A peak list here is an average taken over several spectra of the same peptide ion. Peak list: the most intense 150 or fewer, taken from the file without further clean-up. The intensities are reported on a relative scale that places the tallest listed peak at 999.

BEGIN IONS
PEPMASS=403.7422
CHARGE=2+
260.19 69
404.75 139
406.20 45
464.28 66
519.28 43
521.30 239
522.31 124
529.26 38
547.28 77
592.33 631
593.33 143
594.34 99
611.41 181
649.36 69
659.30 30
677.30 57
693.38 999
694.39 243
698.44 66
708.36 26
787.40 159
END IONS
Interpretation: ITAGGFLK
Chance of being right: 99%
Modified residues: none
Theoretical neutral mass: 805.4698 Da
Matched intensity: 78%
Cleavages seen: 5 of 7
Assignments: {"260.19": "y2", "464.28": "y4", "521.30": "y5", "592.33": "y6", "693.38": "y7", "547.28": "b6", "529.26": "b6-H2O", "519.28": "a6", "522.31": "y5 13C", "593.33": "y6 13C", "594.34": "y6 13C2", "694.39": "y7 13C"}

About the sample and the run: The sample under study is from Zea mays. Peptide fragmentation: CID.